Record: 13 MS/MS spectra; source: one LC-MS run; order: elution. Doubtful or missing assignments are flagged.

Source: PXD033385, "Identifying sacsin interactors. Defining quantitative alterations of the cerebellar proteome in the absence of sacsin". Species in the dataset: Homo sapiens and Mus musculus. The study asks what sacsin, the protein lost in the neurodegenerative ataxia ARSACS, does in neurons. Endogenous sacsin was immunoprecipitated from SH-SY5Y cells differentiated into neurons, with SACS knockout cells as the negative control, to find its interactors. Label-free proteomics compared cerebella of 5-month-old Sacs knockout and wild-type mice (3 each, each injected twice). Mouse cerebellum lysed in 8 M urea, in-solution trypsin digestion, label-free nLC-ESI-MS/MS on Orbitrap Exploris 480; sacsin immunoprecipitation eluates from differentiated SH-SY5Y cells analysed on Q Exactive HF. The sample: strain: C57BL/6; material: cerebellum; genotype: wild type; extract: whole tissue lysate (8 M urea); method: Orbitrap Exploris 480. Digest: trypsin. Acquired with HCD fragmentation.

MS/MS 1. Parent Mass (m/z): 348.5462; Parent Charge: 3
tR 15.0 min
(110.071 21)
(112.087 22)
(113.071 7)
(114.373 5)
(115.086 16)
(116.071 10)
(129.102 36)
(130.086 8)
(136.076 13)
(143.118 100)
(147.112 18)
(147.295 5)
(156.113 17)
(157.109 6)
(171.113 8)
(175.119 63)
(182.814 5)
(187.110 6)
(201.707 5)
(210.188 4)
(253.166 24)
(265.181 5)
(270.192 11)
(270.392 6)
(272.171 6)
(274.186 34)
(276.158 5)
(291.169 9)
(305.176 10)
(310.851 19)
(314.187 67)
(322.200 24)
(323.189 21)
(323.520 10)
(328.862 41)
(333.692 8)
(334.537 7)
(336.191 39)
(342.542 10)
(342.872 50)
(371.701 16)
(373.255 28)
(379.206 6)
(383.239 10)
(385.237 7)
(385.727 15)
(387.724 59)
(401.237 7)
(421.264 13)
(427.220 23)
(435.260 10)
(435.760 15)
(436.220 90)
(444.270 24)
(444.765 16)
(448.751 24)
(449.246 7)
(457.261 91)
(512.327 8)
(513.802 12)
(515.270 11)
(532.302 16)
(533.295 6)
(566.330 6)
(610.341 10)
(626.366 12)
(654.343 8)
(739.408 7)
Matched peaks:
| m/z | ion |
|---|---|
| 175.119 | y1+ |
| 274.186 | y2+ |
| 373.255 | y3+ |
| 265.181 | y4++ |
| 322.200 | y5++ |
| 387.724 | y6++ |
| 310.851 | y7+++ |
| 270.192 | b2+ |
| 401.237 | b3+ |
| 515.270 | b4+ |
| 336.191 | b5++ |
| 385.727 | b6++ |
| 435.260 | b7++ |
| 157.109 | y1-H2O+ |
| 512.327 | y4-NH3+ |
| 626.366 | y5-NH3+ |
| 379.206 | y6-NH3++ |
| 457.261 | y7-NH3++ |
| 253.166 | b2-NH3+ |
| 654.343 | b5-NH3+ |
| 342.542 | p-H2O+++ |
| 342.872 | p-NH3+++ |
| 112.087 | Imm-R-NH3 |
Assignment: IRMNRVVR 99%
PTMs: none
Share of listed intensity explained: 42%
Bonds covered: 7 of 7

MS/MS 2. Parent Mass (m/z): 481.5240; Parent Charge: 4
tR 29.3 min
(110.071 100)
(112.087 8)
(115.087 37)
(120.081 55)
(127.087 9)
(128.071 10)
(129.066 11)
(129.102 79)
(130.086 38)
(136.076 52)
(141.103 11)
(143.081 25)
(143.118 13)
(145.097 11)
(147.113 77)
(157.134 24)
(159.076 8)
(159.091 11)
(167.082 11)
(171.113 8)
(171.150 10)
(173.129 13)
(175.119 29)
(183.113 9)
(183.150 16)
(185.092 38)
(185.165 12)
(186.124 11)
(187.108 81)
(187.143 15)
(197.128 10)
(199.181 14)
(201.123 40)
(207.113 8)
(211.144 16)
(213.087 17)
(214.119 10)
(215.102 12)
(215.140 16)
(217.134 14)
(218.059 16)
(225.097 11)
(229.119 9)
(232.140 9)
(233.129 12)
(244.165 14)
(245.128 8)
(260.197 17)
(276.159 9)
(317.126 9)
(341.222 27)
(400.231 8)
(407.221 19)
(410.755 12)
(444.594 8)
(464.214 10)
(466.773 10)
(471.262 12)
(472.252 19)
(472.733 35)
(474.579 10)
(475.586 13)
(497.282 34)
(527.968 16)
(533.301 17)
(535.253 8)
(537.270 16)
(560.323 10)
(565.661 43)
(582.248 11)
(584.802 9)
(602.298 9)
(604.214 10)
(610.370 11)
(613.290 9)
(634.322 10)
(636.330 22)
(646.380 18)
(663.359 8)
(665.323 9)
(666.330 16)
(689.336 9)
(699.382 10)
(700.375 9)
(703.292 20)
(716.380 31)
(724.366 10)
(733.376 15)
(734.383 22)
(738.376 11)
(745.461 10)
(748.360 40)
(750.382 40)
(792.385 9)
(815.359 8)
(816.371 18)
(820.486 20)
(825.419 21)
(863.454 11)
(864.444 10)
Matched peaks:
| m/z | ion |
|---|---|
| 147.113 | y1+ |
| 260.197 | y2+ |
| 187.143 | y3++ |
| 244.165 | y4++ |
| 820.486 | y7+ |
| 201.123 | b2+ |
| 129.102 | y1-H2O+ |
| 130.086 | y1-NH3+ |
| 183.113 | b2-H2O+ |
| 173.129 | a2+ |
| 112.087 | Imm-R-NH3 |
| 120.081 | Imm-F |
| 136.076 | Imm-Y |
Assignment: SLFSSPERAKYLGNLIK 85%
PTMs: none
Share of listed intensity explained: 23%
Bonds covered: 6 of 16

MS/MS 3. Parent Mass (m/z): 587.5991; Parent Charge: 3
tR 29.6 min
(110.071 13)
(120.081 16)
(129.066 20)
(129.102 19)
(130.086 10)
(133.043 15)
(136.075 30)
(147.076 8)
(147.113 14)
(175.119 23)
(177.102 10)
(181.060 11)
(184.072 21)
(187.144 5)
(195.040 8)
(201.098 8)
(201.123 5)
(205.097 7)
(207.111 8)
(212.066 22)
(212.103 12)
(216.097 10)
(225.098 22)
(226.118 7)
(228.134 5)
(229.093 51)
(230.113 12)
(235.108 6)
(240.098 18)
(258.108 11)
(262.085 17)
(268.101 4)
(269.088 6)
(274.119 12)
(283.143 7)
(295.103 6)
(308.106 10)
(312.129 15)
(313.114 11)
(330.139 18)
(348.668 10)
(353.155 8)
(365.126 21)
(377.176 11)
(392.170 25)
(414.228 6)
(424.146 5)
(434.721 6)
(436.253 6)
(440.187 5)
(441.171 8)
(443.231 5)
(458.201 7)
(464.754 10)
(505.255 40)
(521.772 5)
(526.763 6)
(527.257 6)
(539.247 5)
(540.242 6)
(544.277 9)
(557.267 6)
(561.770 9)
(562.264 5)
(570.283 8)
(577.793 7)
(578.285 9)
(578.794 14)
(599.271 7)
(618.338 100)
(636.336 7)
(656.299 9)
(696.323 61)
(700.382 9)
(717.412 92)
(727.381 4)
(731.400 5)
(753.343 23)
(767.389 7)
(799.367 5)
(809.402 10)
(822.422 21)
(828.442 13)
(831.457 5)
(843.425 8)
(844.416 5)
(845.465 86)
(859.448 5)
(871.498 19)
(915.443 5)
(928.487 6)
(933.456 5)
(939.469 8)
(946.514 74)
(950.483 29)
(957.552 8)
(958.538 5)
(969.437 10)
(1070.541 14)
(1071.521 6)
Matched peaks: no ion series assigned
Assignment: unknown

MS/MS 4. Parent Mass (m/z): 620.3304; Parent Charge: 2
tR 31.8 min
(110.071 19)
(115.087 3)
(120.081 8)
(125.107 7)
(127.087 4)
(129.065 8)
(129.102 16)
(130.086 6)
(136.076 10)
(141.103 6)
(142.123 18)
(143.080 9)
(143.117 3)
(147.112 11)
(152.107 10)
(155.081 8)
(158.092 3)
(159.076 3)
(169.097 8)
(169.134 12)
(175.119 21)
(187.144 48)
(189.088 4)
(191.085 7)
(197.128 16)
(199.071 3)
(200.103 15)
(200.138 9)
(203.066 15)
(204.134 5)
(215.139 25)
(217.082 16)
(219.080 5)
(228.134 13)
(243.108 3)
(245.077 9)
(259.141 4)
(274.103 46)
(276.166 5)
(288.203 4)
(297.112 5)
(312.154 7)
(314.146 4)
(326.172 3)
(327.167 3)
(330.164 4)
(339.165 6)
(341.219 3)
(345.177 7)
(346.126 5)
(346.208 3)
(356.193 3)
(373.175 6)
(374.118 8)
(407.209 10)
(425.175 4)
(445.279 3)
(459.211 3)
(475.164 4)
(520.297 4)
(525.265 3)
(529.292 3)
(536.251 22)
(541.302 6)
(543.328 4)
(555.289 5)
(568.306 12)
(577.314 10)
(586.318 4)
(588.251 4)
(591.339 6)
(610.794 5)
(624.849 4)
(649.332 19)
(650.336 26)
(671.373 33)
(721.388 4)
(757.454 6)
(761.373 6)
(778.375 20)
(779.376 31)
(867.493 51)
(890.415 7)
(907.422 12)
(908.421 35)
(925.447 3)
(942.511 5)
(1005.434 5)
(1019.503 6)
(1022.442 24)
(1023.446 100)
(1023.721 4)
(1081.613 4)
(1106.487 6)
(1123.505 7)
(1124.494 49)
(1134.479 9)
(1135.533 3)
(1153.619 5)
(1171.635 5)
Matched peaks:
| m/z | ion |
|---|---|
| 147.112 | y1+ |
| 346.208 | y3+ |
| 445.279 | y4+ |
| 671.373 | y6+ |
| 867.493 | y8+ |
| 203.066 | b2+ |
| 274.103 | b3+ |
| 373.175 | b4+ |
| 129.102 | y1-H2O+ |
| 130.086 | y1-NH3+ |
| 568.306 | y11-NH3++ |
| 345.177 | a4+ |
Assignment: SDAVPVPEVAQK 80%
Probably mixed in: LTDEEIEMTR (2+, m/z 618.79): y1+ 175.119, b2+ 215.139, y2+ 276.166, b3+ 330.164, y3+ 407.209, b4+ 459.211, y4+ 536.251, b5+ 588.251, y5+ 649.332, y6+ 778.375, y7+ 907.422, y8+ 1022.442

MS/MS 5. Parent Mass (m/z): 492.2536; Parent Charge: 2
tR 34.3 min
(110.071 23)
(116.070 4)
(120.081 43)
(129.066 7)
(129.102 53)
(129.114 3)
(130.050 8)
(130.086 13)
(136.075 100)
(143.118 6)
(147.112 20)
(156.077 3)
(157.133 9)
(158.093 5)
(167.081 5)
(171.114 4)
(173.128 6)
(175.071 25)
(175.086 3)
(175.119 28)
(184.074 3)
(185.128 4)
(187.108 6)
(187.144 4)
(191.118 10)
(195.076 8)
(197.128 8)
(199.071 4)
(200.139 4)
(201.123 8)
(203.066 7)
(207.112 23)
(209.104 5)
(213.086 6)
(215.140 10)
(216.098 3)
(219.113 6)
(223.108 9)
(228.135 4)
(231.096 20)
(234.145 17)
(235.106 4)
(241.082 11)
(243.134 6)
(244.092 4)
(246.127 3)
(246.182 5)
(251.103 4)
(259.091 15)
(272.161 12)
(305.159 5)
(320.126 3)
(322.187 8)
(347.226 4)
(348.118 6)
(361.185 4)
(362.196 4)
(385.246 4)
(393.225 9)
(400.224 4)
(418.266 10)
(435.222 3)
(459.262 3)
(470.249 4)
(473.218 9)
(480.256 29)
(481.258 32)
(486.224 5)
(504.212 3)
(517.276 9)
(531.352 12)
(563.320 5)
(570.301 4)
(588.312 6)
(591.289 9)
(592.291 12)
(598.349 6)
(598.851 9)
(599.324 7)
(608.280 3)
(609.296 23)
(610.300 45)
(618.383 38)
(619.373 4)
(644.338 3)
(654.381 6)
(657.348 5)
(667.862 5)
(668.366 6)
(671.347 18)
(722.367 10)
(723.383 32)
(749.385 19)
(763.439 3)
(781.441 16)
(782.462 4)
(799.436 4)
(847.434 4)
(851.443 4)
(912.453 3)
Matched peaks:
| m/z | ion |
|---|---|
| 147.112 | y1+ |
| 234.145 | y2+ |
| 347.226 | y3+ |
| 418.266 | y4+ |
| 531.352 | y5+ |
| 618.383 | y6+ |
| 781.441 | y7+ |
| 203.066 | b2+ |
| 129.102 | y1-H2O+ |
| 130.086 | y1-NH3+ |
| 201.123 | y4-NH3++ |
| 763.439 | y7-H2O+ |
| 851.443 | y8-NH3+ |
| 348.118 | b3-H2O+ |
| 175.071 | a2+ |
| 272.161 | int(SLA) |
| 385.246 | int(SLAL) |
| 435.222 | int(YSLA) |
| 136.075 | Imm-Y |
Assignment: DSYSLALSK 99%
PTMs: none
Share of listed intensity explained: 33%
Bonds covered: 7 of 8

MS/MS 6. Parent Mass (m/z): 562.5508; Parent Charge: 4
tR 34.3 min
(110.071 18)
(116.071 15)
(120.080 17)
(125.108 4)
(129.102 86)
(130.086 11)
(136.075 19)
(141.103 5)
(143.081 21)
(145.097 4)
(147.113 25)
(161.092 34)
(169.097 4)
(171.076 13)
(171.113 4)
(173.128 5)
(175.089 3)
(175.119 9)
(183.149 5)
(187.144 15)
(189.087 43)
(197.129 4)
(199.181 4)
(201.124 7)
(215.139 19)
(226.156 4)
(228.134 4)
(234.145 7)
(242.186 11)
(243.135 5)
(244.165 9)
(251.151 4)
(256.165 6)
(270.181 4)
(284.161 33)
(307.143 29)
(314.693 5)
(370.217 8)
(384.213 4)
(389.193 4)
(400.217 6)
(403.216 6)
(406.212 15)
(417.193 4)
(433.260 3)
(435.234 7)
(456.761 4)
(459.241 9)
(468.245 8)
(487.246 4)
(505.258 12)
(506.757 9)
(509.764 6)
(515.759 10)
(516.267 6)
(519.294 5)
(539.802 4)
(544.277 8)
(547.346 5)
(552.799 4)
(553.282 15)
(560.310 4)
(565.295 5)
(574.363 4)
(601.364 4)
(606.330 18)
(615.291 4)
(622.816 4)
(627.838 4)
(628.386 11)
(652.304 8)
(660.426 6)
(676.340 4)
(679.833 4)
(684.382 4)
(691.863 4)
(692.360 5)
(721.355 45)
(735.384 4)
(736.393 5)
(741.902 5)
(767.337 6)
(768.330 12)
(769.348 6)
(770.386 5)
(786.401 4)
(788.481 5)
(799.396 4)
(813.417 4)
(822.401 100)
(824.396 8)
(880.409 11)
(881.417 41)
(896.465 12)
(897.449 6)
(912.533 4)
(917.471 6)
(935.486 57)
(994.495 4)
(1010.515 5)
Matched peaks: no ion series assigned
Assignment: unknown
Seems to contain ions of: STLTDSLVC(cam)K (2+, m/z 562.29): y1+ 147.113, b2+ 189.087, y2+ 307.143, b4+ 403.216, y3+ 406.212, y4+ 519.294, y5+ 606.330, y6+ 721.355, y7+ 822.401, y8+ 935.486

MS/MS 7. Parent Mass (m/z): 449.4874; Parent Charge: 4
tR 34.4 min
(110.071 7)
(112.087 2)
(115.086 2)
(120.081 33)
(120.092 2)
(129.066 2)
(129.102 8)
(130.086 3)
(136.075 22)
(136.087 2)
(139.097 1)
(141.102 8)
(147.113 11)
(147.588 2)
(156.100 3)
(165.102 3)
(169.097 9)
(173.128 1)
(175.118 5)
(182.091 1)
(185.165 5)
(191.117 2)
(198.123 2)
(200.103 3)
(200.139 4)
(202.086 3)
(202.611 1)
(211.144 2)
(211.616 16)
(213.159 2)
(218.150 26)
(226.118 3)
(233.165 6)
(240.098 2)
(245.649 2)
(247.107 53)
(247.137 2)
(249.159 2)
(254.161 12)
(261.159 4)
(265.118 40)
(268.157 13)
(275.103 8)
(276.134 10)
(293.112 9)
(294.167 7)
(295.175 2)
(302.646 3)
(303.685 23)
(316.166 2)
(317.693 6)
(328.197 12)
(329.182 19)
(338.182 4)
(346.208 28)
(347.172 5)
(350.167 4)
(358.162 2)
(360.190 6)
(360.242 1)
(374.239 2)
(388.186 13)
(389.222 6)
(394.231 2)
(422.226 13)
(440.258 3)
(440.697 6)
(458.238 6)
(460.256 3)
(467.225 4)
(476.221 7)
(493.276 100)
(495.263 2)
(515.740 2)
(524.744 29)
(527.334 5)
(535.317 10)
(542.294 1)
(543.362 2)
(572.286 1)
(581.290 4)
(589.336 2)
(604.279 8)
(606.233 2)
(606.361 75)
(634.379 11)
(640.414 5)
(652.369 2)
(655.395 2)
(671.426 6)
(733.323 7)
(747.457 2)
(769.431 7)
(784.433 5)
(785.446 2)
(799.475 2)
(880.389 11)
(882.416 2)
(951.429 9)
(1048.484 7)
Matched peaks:
| m/z | ion |
|---|---|
| 175.118 | y1+ |
| 338.182 | y2+ |
| 467.225 | y3+ |
| 604.279 | y4+ |
| 302.646 | y4++ |
| 733.323 | y5+ |
| 880.389 | y6+ |
| 440.697 | y6++ |
| 951.429 | y7+ |
| 476.221 | y7++ |
| 1048.484 | y8+ |
| 524.744 | y8++ |
| 350.167 | y8+++ |
| 581.290 | y9++ |
| 294.167 | b2+ |
| 147.588 | b2++ |
| 422.226 | b3+ |
| 211.616 | b3++ |
| 535.317 | b4+ |
| 268.157 | b4++ |
| 634.379 | b5+ |
| 317.693 | b5++ |
| 747.457 | b6+ |
| 374.239 | b6++ |
| 358.162 | y5-H2O++ |
| 515.740 | y8-H2O++ |
| 572.286 | y9-H2O++ |
| 202.611 | b3-H2O++ |
| 394.231 | a3+ |
| 316.166 | int(PAF) |
| 110.071 | Imm-H |
| 112.087 | Imm-R-NH3 |
| 120.081 | Imm-F |
| 136.075 | Imm-Y |
Assignment: RHQLVLPAFEHEYR 90%
PTMs: none
Share of listed intensity explained: 30%
Bonds covered: 12 of 13

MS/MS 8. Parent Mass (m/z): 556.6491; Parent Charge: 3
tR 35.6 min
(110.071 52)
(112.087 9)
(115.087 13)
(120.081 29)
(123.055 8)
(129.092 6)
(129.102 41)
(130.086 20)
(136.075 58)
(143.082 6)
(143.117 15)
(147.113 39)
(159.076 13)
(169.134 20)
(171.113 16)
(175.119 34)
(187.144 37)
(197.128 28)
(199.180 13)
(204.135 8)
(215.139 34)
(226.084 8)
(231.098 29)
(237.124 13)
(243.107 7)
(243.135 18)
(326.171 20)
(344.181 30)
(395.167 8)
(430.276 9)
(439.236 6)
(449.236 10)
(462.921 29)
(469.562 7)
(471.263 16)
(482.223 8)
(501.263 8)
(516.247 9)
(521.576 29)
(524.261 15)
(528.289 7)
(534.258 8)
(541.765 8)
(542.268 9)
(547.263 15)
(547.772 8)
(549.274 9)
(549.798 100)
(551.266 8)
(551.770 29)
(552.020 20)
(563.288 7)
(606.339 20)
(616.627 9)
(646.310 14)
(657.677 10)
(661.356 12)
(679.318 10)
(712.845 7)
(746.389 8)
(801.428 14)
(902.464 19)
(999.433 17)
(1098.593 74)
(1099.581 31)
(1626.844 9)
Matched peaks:
| m/z | ion |
|---|---|
| 147.113 | y1+ |
| 801.428 | y8+ |
| 902.464 | y9+ |
| 1098.593 | y11+ |
| 549.798 | y11++ |
| 606.339 | y12++ |
| 215.139 | b2+ |
| 344.181 | b3+ |
| 129.102 | y1-H2O+ |
| 130.086 | y1-NH3+ |
| 237.124 | y5-H2O++ |
| 197.128 | b2-H2O+ |
| 326.171 | b3-H2O+ |
| 187.144 | a2+ |
| 112.087 | Imm-R-NH3 |
Assignment: ITEIIPVTGPREGGTK 99%
PTMs: none
Share of listed intensity explained: 39%
Bonds covered: 7 of 15

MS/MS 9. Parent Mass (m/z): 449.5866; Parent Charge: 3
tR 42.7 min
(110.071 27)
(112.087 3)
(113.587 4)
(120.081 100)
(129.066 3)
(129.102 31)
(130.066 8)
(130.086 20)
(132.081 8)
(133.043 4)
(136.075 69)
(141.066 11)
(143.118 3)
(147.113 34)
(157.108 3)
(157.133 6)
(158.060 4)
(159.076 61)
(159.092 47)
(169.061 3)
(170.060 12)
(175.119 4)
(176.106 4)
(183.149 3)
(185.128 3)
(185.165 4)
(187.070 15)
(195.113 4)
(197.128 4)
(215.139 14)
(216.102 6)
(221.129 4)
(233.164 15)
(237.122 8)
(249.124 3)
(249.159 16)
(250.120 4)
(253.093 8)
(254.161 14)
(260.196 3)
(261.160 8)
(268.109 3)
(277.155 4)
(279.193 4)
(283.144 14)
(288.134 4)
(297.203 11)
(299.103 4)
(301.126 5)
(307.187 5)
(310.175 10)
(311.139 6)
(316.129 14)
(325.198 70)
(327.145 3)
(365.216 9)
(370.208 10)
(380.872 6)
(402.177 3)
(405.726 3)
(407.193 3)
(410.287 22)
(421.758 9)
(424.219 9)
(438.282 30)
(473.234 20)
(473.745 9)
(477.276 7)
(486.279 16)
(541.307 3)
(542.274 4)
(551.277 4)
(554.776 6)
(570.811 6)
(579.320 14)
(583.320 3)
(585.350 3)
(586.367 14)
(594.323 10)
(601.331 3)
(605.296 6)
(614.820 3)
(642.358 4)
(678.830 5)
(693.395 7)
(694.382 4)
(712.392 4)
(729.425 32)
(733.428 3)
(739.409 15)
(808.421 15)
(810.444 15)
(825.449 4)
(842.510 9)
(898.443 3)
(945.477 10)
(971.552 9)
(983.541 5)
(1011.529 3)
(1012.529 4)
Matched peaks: no ion series assigned
Assignment: unknown
Seems to contain ions of: RPAIFTYHDVGLNYK (4+, m/z 449.24): y1+ 147.113, b2+ 254.161, y2+ 310.175, b3+ 325.198, y3+ 424.219, b4+ 438.282, b5+ 585.350, y5+ 594.323, y6+ 693.395, y7+ 808.421, y8+ 945.477

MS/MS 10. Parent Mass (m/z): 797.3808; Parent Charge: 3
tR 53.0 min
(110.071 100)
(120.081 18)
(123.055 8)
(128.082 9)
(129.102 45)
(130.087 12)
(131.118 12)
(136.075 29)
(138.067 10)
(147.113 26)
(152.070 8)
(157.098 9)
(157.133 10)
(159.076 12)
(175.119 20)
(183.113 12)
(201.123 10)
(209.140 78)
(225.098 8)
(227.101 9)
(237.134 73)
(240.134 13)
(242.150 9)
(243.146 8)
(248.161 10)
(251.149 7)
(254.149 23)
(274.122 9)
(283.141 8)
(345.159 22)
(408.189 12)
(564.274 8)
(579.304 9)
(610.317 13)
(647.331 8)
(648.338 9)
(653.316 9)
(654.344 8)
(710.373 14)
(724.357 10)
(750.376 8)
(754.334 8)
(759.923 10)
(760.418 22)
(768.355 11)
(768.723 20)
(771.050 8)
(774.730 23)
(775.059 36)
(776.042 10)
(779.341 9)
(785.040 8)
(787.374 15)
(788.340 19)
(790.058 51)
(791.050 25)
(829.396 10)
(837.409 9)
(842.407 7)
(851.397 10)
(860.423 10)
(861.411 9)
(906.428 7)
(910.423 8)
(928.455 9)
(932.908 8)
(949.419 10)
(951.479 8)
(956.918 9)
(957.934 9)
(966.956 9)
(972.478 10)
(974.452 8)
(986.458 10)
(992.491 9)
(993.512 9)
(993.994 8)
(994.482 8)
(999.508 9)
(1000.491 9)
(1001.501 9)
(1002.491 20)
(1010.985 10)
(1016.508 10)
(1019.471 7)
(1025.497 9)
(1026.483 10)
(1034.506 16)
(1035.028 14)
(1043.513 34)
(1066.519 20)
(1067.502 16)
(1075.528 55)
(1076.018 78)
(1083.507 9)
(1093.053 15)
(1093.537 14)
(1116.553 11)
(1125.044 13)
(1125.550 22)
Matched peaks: no ion series assigned
Assignment: unidentified

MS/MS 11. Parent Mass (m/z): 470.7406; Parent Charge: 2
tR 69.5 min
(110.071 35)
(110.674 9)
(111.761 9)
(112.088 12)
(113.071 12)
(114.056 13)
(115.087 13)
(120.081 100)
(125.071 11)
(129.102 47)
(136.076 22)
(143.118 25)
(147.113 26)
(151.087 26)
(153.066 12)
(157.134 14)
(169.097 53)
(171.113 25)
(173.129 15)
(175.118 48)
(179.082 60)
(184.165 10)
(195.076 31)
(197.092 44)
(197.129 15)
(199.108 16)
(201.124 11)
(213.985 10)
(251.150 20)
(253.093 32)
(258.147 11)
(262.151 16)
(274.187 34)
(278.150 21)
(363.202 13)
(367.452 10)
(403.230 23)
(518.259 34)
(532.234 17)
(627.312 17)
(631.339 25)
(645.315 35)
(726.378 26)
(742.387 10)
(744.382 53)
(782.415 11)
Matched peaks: no ion series assigned
Assignment: unassigned

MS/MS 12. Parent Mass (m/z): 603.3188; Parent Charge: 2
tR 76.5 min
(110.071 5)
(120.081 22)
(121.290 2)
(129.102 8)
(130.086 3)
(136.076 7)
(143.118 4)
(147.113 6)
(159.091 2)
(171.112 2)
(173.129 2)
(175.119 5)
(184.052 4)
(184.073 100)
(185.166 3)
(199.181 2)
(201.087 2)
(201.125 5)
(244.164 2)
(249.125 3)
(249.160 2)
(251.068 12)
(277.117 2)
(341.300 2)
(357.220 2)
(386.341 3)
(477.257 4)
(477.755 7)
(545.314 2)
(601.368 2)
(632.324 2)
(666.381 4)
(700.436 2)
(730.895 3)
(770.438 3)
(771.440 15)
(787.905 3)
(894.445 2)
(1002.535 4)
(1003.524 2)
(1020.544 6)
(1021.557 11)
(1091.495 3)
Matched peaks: no ion series assigned
Assignment: no reliable match

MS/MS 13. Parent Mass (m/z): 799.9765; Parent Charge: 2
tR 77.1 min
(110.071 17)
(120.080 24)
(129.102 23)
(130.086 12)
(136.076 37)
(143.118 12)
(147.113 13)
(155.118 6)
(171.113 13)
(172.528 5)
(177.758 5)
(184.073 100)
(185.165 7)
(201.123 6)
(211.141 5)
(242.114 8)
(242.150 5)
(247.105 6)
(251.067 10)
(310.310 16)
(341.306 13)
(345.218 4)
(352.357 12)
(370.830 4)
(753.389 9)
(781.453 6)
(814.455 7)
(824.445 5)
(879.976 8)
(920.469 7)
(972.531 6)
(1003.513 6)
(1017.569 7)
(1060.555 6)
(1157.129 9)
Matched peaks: no ion series assigned
Assignment: not identified